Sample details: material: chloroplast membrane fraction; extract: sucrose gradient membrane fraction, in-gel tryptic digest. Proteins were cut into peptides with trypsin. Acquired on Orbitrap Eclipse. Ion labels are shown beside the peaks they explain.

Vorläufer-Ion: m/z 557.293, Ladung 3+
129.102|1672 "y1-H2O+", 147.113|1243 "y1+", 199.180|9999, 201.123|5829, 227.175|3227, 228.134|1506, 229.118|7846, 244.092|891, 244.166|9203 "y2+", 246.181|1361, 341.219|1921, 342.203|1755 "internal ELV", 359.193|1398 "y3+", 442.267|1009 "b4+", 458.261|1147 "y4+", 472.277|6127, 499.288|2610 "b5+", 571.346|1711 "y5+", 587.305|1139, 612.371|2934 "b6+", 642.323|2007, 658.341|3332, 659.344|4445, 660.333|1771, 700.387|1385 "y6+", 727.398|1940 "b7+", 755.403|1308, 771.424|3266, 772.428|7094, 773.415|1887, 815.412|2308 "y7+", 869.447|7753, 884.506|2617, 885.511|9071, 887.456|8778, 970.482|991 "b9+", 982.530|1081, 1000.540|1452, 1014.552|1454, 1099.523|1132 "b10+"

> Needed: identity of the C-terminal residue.
The residue is lysine (K).

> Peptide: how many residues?
A total of 15 residues.

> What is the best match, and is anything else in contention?
1) KEIAGIDQDELVDPK [0.99]

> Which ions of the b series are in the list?
b4, b5, b6, b7, b9 and b10.

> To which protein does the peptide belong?
AB hydrolase-1 domain-containing protein (KIW84_052192, A0A9D4WPN5, Pisum sativum), residues 72 to 86.